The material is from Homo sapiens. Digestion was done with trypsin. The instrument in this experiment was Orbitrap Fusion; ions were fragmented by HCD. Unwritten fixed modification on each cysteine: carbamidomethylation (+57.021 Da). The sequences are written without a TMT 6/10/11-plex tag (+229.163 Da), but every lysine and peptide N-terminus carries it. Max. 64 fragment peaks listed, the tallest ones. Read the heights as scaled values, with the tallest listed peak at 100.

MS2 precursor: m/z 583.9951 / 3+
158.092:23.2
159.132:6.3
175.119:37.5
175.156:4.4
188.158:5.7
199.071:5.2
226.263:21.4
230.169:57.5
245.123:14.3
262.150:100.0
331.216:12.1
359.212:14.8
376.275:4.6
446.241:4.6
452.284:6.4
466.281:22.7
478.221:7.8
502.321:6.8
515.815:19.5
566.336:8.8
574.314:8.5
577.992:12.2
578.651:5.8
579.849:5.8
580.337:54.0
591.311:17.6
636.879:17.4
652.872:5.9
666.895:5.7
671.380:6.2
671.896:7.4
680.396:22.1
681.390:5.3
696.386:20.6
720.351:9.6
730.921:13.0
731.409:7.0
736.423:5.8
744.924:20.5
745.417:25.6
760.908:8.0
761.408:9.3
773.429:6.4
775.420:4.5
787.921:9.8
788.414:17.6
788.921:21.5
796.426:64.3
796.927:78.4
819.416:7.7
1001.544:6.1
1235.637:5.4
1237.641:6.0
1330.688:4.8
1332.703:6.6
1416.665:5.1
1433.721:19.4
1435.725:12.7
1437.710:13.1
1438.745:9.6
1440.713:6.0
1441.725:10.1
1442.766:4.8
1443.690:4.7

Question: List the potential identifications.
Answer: ESQKVELSESR
Match probability: 99%
Close rivals: none found

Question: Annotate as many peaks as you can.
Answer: 175.119 -> y1, 262.150 -> y2, 478.221 -> y4, 591.311 -> y5, 720.351 -> y6, 819.416 -> y7, 652.872 -> y9^2, 696.386 -> y10^2, 359.212 -> b1, 446.241 -> b2, 466.281 -> b4^2, 515.815 -> b5^2, 580.337 -> b6^2, 636.879 -> b7^2, 680.396 -> b8^2, 744.924 -> b9^2, 158.092 -> y1-NH3, 245.123 -> y2-NH3, 331.216 -> a1, 577.992 -> prec-H2O^3, 230.169 -> cleaved tag

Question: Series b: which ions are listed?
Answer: b1, b2, b4, b5, b6, b7, b8 and b9.

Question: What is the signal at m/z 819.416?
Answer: m/z 819.416, ion y7, the last 7 residues (VELSESR), charge 1+.

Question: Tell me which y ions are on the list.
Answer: y1, y2, y4, y5, y6, y7, y9 and y10.